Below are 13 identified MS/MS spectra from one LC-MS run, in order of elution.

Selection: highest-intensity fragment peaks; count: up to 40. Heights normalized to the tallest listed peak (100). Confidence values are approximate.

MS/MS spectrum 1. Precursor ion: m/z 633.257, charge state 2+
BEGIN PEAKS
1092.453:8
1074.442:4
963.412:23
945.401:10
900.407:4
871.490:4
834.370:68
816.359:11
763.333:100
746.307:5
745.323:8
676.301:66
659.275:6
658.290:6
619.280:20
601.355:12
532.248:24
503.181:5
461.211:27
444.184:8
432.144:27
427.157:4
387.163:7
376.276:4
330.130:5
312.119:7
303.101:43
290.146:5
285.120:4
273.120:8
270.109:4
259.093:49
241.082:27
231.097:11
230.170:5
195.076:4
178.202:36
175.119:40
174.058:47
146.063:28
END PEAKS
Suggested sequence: [+42.0106]-MEEASGSAGNDR
Estimated confidence: 99%
Marked peaks:
BEGIN PEAKS
1092.453:8 = y11
1074.442:4 = y11-H2O
963.412:23 = y10
945.401:10 = y10-H2O
900.407:4 = unknown
871.490:4 = unknown
834.370:68 = y9
816.359:11 = y9-H2O
763.333:100 = y8
746.307:5 = y8-NH3
745.323:8 = y8-H2O
676.301:66 = y7
659.275:6 = y7-NH3
658.290:6 = y7-H2O
619.280:20 = y6
601.355:12 = unknown
532.248:24 = y5
503.181:5 = b4
461.211:27 = y4
444.184:8 = y4-NH3
432.144:27 = b3
427.157:4 = unknown
387.163:7 = y3-NH3
376.276:4 = unknown
330.130:5 = EEA internal
312.119:7 = EEA-H2O internal
303.101:43 = b2
290.146:5 = y2
285.120:4 = unknown
273.120:8 = y2-NH3
270.109:4 = unknown
259.093:49 = EE internal
241.082:27 = EE-H2O internal
231.097:11 = EE-CO internal
230.170:5 = unknown
195.076:4 = unknown
178.202:36 = unknown
175.119:40 = y1
174.058:47 = b1
146.063:28 = a1
END PEAKS

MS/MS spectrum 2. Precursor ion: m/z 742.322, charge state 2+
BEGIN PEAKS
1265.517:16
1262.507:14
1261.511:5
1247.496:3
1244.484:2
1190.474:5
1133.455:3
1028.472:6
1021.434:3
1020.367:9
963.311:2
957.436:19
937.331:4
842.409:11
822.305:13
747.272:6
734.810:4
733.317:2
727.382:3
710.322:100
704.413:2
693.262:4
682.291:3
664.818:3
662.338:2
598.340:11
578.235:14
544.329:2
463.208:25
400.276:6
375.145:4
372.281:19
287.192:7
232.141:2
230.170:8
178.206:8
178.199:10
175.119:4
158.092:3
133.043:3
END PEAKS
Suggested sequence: [+229.1629]-GIM[+15.9949]DEDDAC[+57.0215]GR
Estimated confidence: 99%
Marked peaks:
BEGIN PEAKS
1265.517:16 = unknown
1262.507:14 = unknown
1261.511:5 = unknown
1247.496:3 = unknown
1244.484:2 = unknown
1190.474:5 = unknown
1133.455:3 = y10-CH4SO
1028.472:6 = b8-CH4SO
1021.434:3 = b7
1020.367:9 = y9-CH4SO
963.311:2 = unknown
957.436:19 = b7-CH4SO
937.331:4 = y8
842.409:11 = b6-CH4SO
822.305:13 = y7
747.272:6 = unknown
734.810:4 = unknown
733.317:2 = precursor-H2O++
727.382:3 = b5-CH4SO
710.322:100 = precursor-CH4SO++
704.413:2 = unknown
693.262:4 = y6
682.291:3 = unknown
664.818:3 = unknown
662.338:2 = b4
598.340:11 = b4-CH4SO
578.235:14 = y5
544.329:2 = unknown
463.208:25 = y4
400.276:6 = b2
375.145:4 = y3-NH3
372.281:19 = a2
287.192:7 = b1
232.141:2 = y2
230.170:8 = tag ion
178.206:8 = unknown
178.199:10 = unknown
175.119:4 = y1
158.092:3 = y1-NH3
133.043:3 = imm C(cam)
END PEAKS

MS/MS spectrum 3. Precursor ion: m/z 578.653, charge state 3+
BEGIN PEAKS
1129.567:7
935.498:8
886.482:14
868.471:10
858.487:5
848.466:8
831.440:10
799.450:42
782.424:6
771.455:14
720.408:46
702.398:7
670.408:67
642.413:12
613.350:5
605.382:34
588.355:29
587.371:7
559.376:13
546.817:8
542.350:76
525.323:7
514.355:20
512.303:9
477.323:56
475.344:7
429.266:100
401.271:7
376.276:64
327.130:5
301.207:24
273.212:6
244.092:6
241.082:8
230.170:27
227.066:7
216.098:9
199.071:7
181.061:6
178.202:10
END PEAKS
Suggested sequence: [+229.1629]-AQLQESQDQTK[+229.1629]
Estimated confidence: 99%
Marked peaks:
BEGIN PEAKS
1129.567:7 = b8
935.498:8 = y6
886.482:14 = b6
868.471:10 = b6-H2O
858.487:5 = a6
848.466:8 = y5
831.440:10 = y5-NH3
799.450:42 = b5
782.424:6 = b5-NH3
771.455:14 = a5
720.408:46 = y4
702.398:7 = y4-H2O
670.408:67 = b4
642.413:12 = a4
613.350:5 = unknown
605.382:34 = y3
588.355:29 = y3-NH3
587.371:7 = y3-H2O
559.376:13 = unknown
546.817:8 = unknown
542.350:76 = b3
525.323:7 = b3-NH3
514.355:20 = a3
512.303:9 = unknown
477.323:56 = y2
475.344:7 = unknown
429.266:100 = b2
401.271:7 = a2
376.276:64 = y1
327.130:5 = unknown
301.207:24 = b1
273.212:6 = a1
244.092:6 = QD internal
241.082:8 = unknown
230.170:27 = tag ion
227.066:7 = unknown
216.098:9 = SQ internal
199.071:7 = unknown
181.061:6 = unknown
178.202:10 = unknown
END PEAKS

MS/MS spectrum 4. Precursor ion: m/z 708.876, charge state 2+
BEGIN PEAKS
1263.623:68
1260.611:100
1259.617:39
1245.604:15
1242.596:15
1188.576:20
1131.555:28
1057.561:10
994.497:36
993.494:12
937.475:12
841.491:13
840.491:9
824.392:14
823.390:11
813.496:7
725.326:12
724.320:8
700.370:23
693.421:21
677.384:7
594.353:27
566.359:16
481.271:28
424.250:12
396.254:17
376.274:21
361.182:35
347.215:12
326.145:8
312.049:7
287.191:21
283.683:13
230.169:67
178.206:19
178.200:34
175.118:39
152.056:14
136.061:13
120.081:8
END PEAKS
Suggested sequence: [+229.1629]-GHGIVFSEGER
Estimated confidence: 99%
Marked peaks:
BEGIN PEAKS
1263.623:68 = unknown
1260.611:100 = unknown
1259.617:39 = unknown
1245.604:15 = unknown
1242.596:15 = unknown
1188.576:20 = unknown
1131.555:28 = unknown
1057.561:10 = unknown
994.497:36 = unknown
993.494:12 = y9
937.475:12 = unknown
841.491:13 = unknown
840.491:9 = b6
824.392:14 = unknown
823.390:11 = y7
813.496:7 = unknown
725.326:12 = unknown
724.320:8 = y6
700.370:23 = unknown
693.421:21 = b5
677.384:7 = unknown
594.353:27 = b4
566.359:16 = a4
481.271:28 = b3
424.250:12 = b2
396.254:17 = a2
376.274:21 = unknown
361.182:35 = y3
347.215:12 = b5++
326.145:8 = unknown
312.049:7 = unknown
287.191:21 = b1
283.683:13 = unknown
230.169:67 = tag ion
178.206:19 = unknown
178.200:34 = unknown
175.118:39 = y1
152.056:14 = unknown
136.061:13 = unknown
120.081:8 = imm F
END PEAKS

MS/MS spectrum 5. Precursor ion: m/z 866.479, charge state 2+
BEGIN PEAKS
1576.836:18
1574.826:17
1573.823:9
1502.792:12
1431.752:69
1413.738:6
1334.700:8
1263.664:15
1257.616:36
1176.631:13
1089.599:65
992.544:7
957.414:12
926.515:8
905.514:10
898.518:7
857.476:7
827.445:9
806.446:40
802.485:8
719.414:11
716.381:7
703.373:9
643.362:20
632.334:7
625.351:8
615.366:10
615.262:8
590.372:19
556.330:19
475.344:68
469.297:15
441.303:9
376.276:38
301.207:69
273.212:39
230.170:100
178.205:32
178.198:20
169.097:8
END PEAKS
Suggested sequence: [+229.1629]-APASSPSVSEDVK[+229.1629]
Estimated confidence: 99%
Marked peaks:
BEGIN PEAKS
1576.836:18 = unknown
1574.826:17 = unknown
1573.823:9 = unknown
1502.792:12 = unknown
1431.752:69 = y12
1413.738:6 = y12-H2O
1334.700:8 = y11
1263.664:15 = y10
1257.616:36 = b11
1176.631:13 = y9
1089.599:65 = y8
992.544:7 = y7
957.414:12 = unknown
926.515:8 = b8
905.514:10 = y6
898.518:7 = a8
857.476:7 = precursor-H2O++
827.445:9 = b7
806.446:40 = y5
802.485:8 = unknown
719.414:11 = y4
716.381:7 = y12++
703.373:9 = unknown
643.362:20 = b5
632.334:7 = y10++
625.351:8 = b5-H2O
615.366:10 = a5
615.262:8 = PSVSED internal
590.372:19 = y3
556.330:19 = b4
475.344:68 = y2
469.297:15 = b3
441.303:9 = a3
376.276:38 = y1
301.207:69 = b1
273.212:39 = a1
230.170:100 = tag ion
178.205:32 = unknown
178.198:20 = unknown
169.097:8 = PA internal
END PEAKS

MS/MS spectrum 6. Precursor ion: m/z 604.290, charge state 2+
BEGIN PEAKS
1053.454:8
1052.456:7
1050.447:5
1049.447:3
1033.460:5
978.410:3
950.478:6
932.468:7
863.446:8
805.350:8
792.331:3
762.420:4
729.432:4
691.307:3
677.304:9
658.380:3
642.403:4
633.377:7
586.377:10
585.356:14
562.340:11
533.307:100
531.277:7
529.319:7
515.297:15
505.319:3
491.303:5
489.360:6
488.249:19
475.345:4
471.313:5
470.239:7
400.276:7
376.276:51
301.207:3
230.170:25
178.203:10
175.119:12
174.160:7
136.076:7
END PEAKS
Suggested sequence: [+229.1629]-WDC[+57.0215]NLDR
Estimated confidence: 90%
Marked peaks:
BEGIN PEAKS
1053.454:8 = unknown
1052.456:7 = unknown
1050.447:5 = unknown
1049.447:3 = unknown
1033.460:5 = b6
978.410:3 = unknown
950.478:6 = unknown
932.468:7 = unknown
863.446:8 = unknown
805.350:8 = b4
792.331:3 = y6
762.420:4 = unknown
729.432:4 = unknown
691.307:3 = b3
677.304:9 = y5
658.380:3 = unknown
642.403:4 = unknown
633.377:7 = unknown
586.377:10 = unknown
585.356:14 = unknown
562.340:11 = unknown
533.307:100 = unknown
531.277:7 = b2
529.319:7 = unknown
515.297:15 = unknown
505.319:3 = unknown
491.303:5 = unknown
489.360:6 = unknown
488.249:19 = unknown
475.345:4 = unknown
471.313:5 = unknown
470.239:7 = unknown
400.276:7 = unknown
376.276:51 = unknown
301.207:3 = unknown
230.170:25 = tag ion
178.203:10 = unknown
175.119:12 = y1
174.160:7 = unknown
136.076:7 = unknown
END PEAKS

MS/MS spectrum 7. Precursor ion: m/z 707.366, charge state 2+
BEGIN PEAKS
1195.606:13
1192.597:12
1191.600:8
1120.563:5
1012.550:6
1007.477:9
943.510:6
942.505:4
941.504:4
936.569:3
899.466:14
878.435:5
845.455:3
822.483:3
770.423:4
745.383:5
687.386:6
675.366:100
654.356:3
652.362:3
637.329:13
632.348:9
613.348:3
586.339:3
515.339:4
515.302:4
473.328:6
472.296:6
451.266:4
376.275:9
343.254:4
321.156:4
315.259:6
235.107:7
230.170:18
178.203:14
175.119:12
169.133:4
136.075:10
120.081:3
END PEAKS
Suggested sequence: [+229.1629]-LENTM[+15.9949]ELYR
Estimated confidence: 90%
Marked peaks:
BEGIN PEAKS
1195.606:13 = unknown
1192.597:12 = unknown
1191.600:8 = unknown
1120.563:5 = unknown
1012.550:6 = b7-CH4SO
1007.477:9 = y8-CH4SO
943.510:6 = unknown
942.505:4 = unknown
941.504:4 = unknown
936.569:3 = unknown
899.466:14 = b6-CH4SO
878.435:5 = y7-CH4SO
845.455:3 = unknown
822.483:3 = unknown
770.423:4 = b5-CH4SO
745.383:5 = unknown
687.386:6 = b4
675.366:100 = precursor-CH4SO++
654.356:3 = unknown
652.362:3 = unknown
637.329:13 = unknown
632.348:9 = unknown
613.348:3 = unknown
586.339:3 = b3
515.339:4 = unknown
515.302:4 = unknown
473.328:6 = unknown
472.296:6 = b2
451.266:4 = y3
376.275:9 = unknown
343.254:4 = b1
321.156:4 = y2-NH3
315.259:6 = a1
235.107:7 = unknown
230.170:18 = tag ion
178.203:14 = unknown
175.119:12 = y1
169.133:4 = unknown
136.075:10 = imm Y
120.081:3 = unknown
END PEAKS

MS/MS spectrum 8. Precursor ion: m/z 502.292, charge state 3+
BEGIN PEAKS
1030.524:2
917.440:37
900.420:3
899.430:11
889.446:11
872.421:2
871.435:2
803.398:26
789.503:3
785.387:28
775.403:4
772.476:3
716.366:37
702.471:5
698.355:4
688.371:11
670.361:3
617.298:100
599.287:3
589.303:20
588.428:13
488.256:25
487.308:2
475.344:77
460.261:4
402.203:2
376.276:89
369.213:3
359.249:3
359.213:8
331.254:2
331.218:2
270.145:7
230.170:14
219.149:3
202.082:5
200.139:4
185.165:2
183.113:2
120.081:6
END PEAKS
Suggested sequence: [+229.1629]-EEEVSNLVK[+229.1629]
Estimated confidence: 99%
Marked peaks:
BEGIN PEAKS
1030.524:2 = b7
917.440:37 = b6
900.420:3 = b6-NH3
899.430:11 = b6-H2O
889.446:11 = a6
872.421:2 = unknown
871.435:2 = unknown
803.398:26 = b5
789.503:3 = y5
785.387:28 = b5-H2O
775.403:4 = a5
772.476:3 = y5-NH3
716.366:37 = b4
702.471:5 = y4
698.355:4 = b4-H2O
688.371:11 = a4
670.361:3 = unknown
617.298:100 = b3
599.287:3 = b3-H2O
589.303:20 = a3
588.428:13 = y3
488.256:25 = b2
487.308:2 = unknown
475.344:77 = y2
460.261:4 = a2
402.203:2 = unknown
376.276:89 = y1
369.213:3 = unknown
359.249:3 = y1-NH3
359.213:8 = b1
331.254:2 = unknown
331.218:2 = a1
270.145:7 = unknown
230.170:14 = tag ion
219.149:3 = unknown
202.082:5 = SN internal
200.139:4 = unknown
185.165:2 = unknown
183.113:2 = unknown
120.081:6 = unknown
END PEAKS

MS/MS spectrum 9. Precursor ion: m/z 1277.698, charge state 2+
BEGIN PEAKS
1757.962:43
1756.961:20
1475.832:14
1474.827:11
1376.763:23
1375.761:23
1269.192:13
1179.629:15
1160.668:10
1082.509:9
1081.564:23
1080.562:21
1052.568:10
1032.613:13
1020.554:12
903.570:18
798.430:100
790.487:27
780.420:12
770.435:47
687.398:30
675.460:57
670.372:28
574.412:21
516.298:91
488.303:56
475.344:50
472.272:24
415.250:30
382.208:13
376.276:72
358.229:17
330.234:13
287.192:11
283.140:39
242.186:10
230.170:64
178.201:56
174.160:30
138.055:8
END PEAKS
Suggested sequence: [+229.1629]-GAGTPGQPGQVSQQELDTVVK[+229.1629]
Estimated confidence: 99%
Marked peaks:
BEGIN PEAKS
1757.962:43 = unknown
1756.961:20 = y14
1475.832:14 = y11 M+1
1474.827:11 = y11
1376.763:23 = y10 M+1
1375.761:23 = y10
1269.192:13 = precursor-NH3++
1179.629:15 = b11
1160.668:10 = y8
1082.509:9 = unknown
1081.564:23 = b10 M+1
1080.562:21 = b10
1052.568:10 = a10
1032.613:13 = y7
1020.554:12 = unknown
903.570:18 = y6
798.430:100 = b7
790.487:27 = y5
780.420:12 = b7-H2O
770.435:47 = a7
687.398:30 = unknown
675.460:57 = y4
670.372:28 = b6
574.412:21 = y3
516.298:91 = b4
488.303:56 = a4
475.344:50 = y2
472.272:24 = unknown
415.250:30 = b3
382.208:13 = PGQV internal
376.276:72 = y1
358.229:17 = b2
330.234:13 = a2
287.192:11 = b1
283.140:39 = PGQ internal
242.186:10 = unknown
230.170:64 = tag ion
178.201:56 = unknown
174.160:30 = unknown
138.055:8 = unknown
END PEAKS

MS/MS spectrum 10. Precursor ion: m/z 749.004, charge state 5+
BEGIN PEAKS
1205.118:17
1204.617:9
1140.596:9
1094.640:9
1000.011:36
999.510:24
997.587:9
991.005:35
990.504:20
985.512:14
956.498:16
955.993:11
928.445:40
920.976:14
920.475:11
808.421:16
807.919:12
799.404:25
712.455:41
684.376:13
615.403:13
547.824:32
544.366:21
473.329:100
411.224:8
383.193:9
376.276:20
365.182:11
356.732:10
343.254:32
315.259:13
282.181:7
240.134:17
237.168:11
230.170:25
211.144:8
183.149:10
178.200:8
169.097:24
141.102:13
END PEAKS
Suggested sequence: [+229.1629]-LPEDDEPPARPPAPAGASPLAEPAAPPSTPAAPK[+229.1629]
Estimated confidence: 90%
Marked peaks:
BEGIN PEAKS
1205.118:17 = b22++ M+1
1204.617:9 = b22++
1140.596:9 = unknown
1094.640:9 = y9
1000.011:36 = b18++ M+1
999.510:24 = b18++
997.587:9 = y8
991.005:35 = b18-NH3++
990.504:20 = b18-H2O++
985.512:14 = unknown
956.498:16 = b17++ M+1
955.993:11 = b17++
928.445:40 = b6
920.976:14 = b16++ M+1
920.475:11 = b16++
808.421:16 = b13++ M+1
807.919:12 = b13++
799.404:25 = b5
712.455:41 = y5
684.376:13 = b4
615.403:13 = y4
547.824:32 = y9++
544.366:21 = y3
473.329:100 = y2
411.224:8 = PLAE internal
383.193:9 = PPST internal
376.276:20 = y1
365.182:11 = unknown
356.732:10 = y5++
343.254:32 = b1
315.259:13 = a1
282.181:7 = PLA internal
240.134:17 = APA internal
237.168:11 = y2++
230.170:25 = tag ion
211.144:8 = PL internal
183.149:10 = PL-CO internal
178.200:8 = unknown
169.097:24 = PA internal
141.102:13 = PA-CO internal
END PEAKS

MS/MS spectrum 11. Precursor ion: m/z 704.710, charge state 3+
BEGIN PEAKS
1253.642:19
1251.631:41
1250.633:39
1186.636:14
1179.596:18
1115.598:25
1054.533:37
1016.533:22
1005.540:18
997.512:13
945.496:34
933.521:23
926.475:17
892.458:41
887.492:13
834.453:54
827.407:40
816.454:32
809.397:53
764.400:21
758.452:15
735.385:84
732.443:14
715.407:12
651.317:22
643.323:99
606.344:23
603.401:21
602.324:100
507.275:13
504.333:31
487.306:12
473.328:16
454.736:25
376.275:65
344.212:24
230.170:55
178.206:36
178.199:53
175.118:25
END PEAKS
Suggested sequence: [+229.1629]-NPSDPSVAGLETIPTATGR
Estimated confidence: 99%
Marked peaks:
BEGIN PEAKS
1253.642:19 = unknown
1251.631:41 = unknown
1250.633:39 = unknown
1186.636:14 = y12
1179.596:18 = unknown
1115.598:25 = y11
1054.533:37 = b9
1016.533:22 = unknown
1005.540:18 = unknown
997.512:13 = b8
945.496:34 = y9
933.521:23 = unknown
926.475:17 = b7
892.458:41 = unknown
887.492:13 = unknown
834.453:54 = unknown
827.407:40 = b6
816.454:32 = y8
809.397:53 = b6-H2O
764.400:21 = unknown
758.452:15 = unknown
735.385:84 = unknown
732.443:14 = unknown
715.407:12 = y7
651.317:22 = unknown
643.323:99 = b4
606.344:23 = unknown
603.401:21 = unknown
602.324:100 = y6
507.275:13 = unknown
504.333:31 = unknown
487.306:12 = unknown
473.328:16 = unknown
454.736:25 = unknown
376.275:65 = unknown
344.212:24 = b1
230.170:55 = tag ion
178.206:36 = unknown
178.199:53 = unknown
175.118:25 = y1
END PEAKS

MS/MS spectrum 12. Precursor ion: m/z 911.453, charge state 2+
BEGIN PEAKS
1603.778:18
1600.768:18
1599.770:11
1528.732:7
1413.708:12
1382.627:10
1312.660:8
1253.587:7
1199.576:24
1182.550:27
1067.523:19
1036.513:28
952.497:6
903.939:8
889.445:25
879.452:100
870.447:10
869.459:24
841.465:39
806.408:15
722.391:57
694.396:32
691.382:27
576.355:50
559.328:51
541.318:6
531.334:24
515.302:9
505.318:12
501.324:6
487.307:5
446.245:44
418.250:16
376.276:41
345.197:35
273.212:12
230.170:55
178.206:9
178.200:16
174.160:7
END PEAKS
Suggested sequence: [+229.1629]-DTLYFM[+15.9949]DDAEK[+229.1629]
Estimated confidence: 99%
Marked peaks:
BEGIN PEAKS
1603.778:18 = unknown
1600.768:18 = unknown
1599.770:11 = unknown
1528.732:7 = unknown
1413.708:12 = y10-CH4SO
1382.627:10 = b10-CH4SO
1312.660:8 = y9-CH4SO
1253.587:7 = b9-CH4SO
1199.576:24 = y8-CH4SO
1182.550:27 = b8-CH4SO
1067.523:19 = b7-CH4SO
1036.513:28 = y7-CH4SO
952.497:6 = b6-CH4SO
903.939:8 = unknown
889.445:25 = y6-CH4SO
879.452:100 = precursor-CH4SO++
870.447:10 = unknown
869.459:24 = b5
841.465:39 = a5
806.408:15 = y5
722.391:57 = b4
694.396:32 = a4
691.382:27 = y4
576.355:50 = y3
559.328:51 = b3
541.318:6 = b3-H2O
531.334:24 = a3
515.302:9 = unknown
505.318:12 = y2
501.324:6 = unknown
487.307:5 = y2-H2O
446.245:44 = b2
418.250:16 = a2
376.276:41 = y1
345.197:35 = b1
273.212:12 = unknown
230.170:55 = tag ion
178.206:9 = unknown
178.200:16 = unknown
174.160:7 = unknown
END PEAKS

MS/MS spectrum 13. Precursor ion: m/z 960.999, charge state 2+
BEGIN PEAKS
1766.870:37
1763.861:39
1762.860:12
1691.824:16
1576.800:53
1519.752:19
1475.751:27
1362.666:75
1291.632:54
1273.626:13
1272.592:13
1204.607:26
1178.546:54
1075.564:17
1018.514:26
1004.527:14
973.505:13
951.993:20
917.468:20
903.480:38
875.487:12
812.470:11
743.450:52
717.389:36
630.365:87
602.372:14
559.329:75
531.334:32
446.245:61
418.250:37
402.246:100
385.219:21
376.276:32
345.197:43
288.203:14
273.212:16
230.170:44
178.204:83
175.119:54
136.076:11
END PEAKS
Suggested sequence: [+229.1629]-DTIALC[+57.0215]TAESIDNLR
Estimated confidence: 99%
Marked peaks:
BEGIN PEAKS
1766.870:37 = unknown
1763.861:39 = unknown
1762.860:12 = unknown
1691.824:16 = unknown
1576.800:53 = y14
1519.752:19 = b12
1475.751:27 = y13
1362.666:75 = y12
1291.632:54 = b10
1273.626:13 = b10-H2O
1272.592:13 = unknown
1204.607:26 = b9
1178.546:54 = y10
1075.564:17 = b8
1018.514:26 = y9
1004.527:14 = b7
973.505:13 = unknown
951.993:20 = precursor-H2O++
917.468:20 = y8
903.480:38 = b6
875.487:12 = a6
812.470:11 = unknown
743.450:52 = b5
717.389:36 = y6
630.365:87 = b4
602.372:14 = a4
559.329:75 = b3
531.334:32 = a3
446.245:61 = b2
418.250:37 = a2
402.246:100 = y3
385.219:21 = y3-NH3
376.276:32 = unknown
345.197:43 = b1
288.203:14 = y2
273.212:16 = unknown
230.170:44 = tag ion
178.204:83 = unknown
175.119:54 = y1
136.076:11 = unknown
END PEAKS

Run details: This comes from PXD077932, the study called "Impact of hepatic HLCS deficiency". Sample from Mus musculus. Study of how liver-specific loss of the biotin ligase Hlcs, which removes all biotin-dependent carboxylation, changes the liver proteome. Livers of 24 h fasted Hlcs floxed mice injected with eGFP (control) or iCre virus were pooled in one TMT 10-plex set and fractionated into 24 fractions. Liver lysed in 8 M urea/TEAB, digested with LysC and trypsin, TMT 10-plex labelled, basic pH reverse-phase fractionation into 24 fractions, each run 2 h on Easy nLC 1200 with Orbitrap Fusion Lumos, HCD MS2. Sample conditions: run type: fraction series; material: liver; genotype: Hlcs floxed; time: 24 h fasted; tmt mix: eGFP-injected control and iCre-injected Hlcs liver knockout; fraction: 17. Proteolytic enzyme: trypsin. The peptide ions were fragmented by HCD; the mass spectrometer was Orbitrap Fusion Lumos.